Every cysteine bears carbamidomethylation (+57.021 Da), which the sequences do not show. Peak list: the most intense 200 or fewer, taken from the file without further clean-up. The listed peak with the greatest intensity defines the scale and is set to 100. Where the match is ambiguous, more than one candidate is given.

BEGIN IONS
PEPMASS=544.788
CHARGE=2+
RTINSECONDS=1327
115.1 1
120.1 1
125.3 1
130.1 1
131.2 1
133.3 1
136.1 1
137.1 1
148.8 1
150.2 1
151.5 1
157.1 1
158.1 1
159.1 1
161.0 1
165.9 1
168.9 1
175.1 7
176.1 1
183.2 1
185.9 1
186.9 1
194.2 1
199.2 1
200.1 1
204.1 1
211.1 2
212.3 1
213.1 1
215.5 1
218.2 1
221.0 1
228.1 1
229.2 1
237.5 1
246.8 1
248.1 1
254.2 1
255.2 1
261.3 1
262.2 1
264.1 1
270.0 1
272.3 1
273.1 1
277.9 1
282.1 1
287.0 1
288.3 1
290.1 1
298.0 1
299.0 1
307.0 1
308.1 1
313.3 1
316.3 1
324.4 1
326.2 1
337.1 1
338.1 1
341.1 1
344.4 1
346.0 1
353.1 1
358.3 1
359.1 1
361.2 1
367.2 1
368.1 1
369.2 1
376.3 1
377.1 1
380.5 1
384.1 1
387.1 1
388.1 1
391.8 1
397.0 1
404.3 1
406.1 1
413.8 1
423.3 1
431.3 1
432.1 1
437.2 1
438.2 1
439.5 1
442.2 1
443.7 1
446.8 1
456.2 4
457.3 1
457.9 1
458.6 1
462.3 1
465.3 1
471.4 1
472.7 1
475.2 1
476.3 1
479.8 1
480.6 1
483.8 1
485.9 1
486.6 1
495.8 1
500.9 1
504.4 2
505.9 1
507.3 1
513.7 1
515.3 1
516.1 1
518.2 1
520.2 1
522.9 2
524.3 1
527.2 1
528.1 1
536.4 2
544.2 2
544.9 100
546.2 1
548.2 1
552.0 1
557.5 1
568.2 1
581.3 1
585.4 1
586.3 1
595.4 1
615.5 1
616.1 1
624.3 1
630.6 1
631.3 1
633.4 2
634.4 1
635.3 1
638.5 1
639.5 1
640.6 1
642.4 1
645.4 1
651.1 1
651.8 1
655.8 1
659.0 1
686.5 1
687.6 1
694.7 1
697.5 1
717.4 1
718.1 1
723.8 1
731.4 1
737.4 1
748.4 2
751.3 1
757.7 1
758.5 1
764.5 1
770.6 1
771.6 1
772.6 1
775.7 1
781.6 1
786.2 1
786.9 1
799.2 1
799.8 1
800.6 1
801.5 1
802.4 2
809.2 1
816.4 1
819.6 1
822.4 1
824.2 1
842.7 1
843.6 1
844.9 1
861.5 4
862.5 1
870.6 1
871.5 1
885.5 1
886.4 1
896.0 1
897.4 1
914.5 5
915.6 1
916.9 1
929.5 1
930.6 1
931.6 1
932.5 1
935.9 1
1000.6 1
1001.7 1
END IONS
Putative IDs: {"ARLDETIDR": "99%"}
Elemental formula: C44H77N15O17
Calculated mass: 1087.5622 Da
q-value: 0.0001
Protein: DUF3618 domain-containing protein (BK022_06145, A0A1S1PBI9)
Precursor neutral mass: 1087.561 Da
Assigned peaks:
y1-NH3	158.1
y1	175.1
b2-NH3	211.1
b2	228.1
y2-NH3	273.1
b4	456.2
b4 isotope	457.3
y4	504.4
b5	585.4
b5 isotope	586.3
y5	633.4
y5 isotope	634.4
b6	686.5
b6 isotope	687.6
y6	748.4
y7	861.5
y7 isotope	862.5
b8	914.5
b8 isotope	915.6

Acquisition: organism=Methylorubrum extorquens PA1. Experimental condition: strain: PA1; material: bacterial cells; setting: in planta (Arabidopsis thaliana phyllosphere). The digesting enzyme was trypsin. Mass spectrometer: Orbitrap Fusion. Fragmentation method: HCD. Low-resolution MS/MS; allow 0.5 m/z on fragment masses.